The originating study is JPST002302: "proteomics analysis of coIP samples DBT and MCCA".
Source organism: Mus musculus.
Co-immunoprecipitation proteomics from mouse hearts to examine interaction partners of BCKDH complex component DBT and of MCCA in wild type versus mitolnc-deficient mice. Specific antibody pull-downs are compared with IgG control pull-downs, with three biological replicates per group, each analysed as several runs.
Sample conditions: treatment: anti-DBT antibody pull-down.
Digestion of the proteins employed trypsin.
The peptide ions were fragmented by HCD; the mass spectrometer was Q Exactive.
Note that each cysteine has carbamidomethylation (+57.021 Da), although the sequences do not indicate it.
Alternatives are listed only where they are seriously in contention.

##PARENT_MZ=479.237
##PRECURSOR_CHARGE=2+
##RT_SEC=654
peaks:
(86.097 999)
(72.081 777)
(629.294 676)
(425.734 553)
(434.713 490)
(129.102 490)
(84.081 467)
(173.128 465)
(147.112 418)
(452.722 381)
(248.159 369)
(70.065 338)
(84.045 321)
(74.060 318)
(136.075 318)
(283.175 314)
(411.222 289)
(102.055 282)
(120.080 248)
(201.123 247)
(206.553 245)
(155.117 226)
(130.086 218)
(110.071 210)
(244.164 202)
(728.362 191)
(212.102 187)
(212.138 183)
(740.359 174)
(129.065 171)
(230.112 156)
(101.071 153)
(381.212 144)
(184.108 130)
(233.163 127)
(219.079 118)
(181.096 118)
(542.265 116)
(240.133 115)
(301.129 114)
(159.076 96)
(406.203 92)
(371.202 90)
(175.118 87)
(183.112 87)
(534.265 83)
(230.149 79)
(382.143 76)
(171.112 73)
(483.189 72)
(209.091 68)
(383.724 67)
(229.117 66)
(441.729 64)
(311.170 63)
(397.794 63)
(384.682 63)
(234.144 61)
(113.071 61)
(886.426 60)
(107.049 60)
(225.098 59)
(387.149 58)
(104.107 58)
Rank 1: AGTVSMYTK (confidence 0.99)
Modified residues: none | Formula: C41H68N10O14S | Matched intensity: 45% | Protein match: NAD(P) transhydrogenase, mitochondrial (Nnt, Q61941) | Protein positions: 463-471 | Species: Mus musculus | Residues the ladder does not order: none
Peak identities: 72.081 [Imm-V], 74.060 [Imm-T], 84.081 [Imm-K-NH3], 101.071 [a2+], 129.065 [b2+], 129.102 [y1-H2O+], 130.086 [y1-NH3+], 136.075 [Imm-Y], 147.112 [y1+], 212.102 [b3-H2O+], 230.112 [b3+], 230.149 [y2-H2O+], 248.159 [y2+], 311.170 [b4-H2O+], 382.143 [internal-SMY], 406.203 [y7-H2O++], 411.222 [y3+], 434.713 [y8-H2O++], 483.189 [internal-SMYT], 542.265 [y4+], 629.294 [y5+], 728.362 [y6+], 886.426 [y8+]